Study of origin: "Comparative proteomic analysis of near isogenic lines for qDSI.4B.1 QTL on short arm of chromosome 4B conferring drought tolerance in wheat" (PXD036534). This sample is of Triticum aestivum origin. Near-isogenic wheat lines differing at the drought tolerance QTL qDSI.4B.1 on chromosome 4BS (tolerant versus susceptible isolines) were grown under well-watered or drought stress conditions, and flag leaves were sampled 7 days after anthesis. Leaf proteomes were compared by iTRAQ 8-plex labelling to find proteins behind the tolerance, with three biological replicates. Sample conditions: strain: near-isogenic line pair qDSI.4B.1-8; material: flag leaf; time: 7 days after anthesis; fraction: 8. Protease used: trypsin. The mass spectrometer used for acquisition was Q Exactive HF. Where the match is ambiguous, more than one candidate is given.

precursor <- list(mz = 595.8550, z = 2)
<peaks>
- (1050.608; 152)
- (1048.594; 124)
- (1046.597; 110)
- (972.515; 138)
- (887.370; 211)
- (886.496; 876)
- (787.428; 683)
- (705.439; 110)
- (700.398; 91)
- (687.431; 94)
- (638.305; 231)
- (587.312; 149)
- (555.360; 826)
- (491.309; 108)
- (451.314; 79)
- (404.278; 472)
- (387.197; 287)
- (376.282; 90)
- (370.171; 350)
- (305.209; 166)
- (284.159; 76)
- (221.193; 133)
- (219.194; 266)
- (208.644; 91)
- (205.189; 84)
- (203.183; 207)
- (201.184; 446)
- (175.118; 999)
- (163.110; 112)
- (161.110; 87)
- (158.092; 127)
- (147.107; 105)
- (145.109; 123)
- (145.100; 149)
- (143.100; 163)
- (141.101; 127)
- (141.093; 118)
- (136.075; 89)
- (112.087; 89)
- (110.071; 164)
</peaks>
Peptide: [iTRAQ8plex]-VSITVPDR
Reliability: 0.99
Not ruled out: none found
PTMs: an iTRAQ 8-plex tag on the N-terminus; Formula: C45[13C]7H91N14[15N]O16; Mass error: -1.6 ppm; Intensity explained: 42%; Bonds covered: 6 of 7; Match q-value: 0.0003; Neutral mass: 1189.695 Da; Order not fixed by the main ion series: P6-D7
Matched peaks:
R-NH3 immonium	112.087
y_1-NH3	158.092
y_1	175.118
whole tag	305.209
y_3-NH3	370.171
a_1	376.282
y_3	387.197
b_1	404.278
b_2	491.309
y_5	587.312
b_4-H2O	687.431
y_6	700.398
b_4	705.439
y_7	787.428